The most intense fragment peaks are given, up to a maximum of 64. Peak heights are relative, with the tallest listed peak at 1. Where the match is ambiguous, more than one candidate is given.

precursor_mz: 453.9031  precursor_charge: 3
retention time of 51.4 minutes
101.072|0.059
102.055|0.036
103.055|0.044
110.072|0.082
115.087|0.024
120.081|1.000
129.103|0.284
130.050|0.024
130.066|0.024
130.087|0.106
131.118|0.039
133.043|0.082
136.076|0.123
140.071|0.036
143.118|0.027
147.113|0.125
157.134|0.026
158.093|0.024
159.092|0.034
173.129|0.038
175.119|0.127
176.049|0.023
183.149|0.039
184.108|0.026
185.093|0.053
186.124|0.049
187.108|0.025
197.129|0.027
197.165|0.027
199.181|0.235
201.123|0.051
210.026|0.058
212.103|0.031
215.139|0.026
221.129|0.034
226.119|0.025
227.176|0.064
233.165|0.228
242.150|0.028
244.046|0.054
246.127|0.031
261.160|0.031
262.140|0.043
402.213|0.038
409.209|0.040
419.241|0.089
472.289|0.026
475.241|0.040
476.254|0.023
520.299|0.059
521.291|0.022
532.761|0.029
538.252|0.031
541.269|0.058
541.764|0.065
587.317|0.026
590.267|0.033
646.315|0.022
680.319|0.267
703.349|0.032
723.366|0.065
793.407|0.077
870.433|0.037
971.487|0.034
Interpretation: FIQTFGKEFDK
Confidence: 99%
Other candidates: none found
Modifications: none
Formula: C65H94N14O18
Calculated monoisotopic mass: 1358.6871 Da
Mass error: +0.3 ppm
Bonds covered: 8 of 10
Protein's organism: Homo sapiens
Annotation:
- 120.081: imm F
- 129.103: y1-H2O
- 233.165: a2
- 147.113: y1
- 130.087: y1-NH3
- 541.764: y9-NH3²⁺
- 723.366: y6
- 101.072: imm Q
- 541.269: b9-NH3²⁺
- 186.124: int(GK)
- 262.140: y2
- 409.209: y3
- 870.433: y7
- 102.055: imm E
- 971.487: y8
- 261.160: b2
- 538.252: y4
- 242.150: int(IQ)
- 476.254: b8²⁺

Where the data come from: Organism of origin: Homo sapiens. Conditions of this sample: material: colon tissue; method: LC-MS/MS, Q Exactive HF. Protease: trypsin. The experiment used HCD for fragmentation.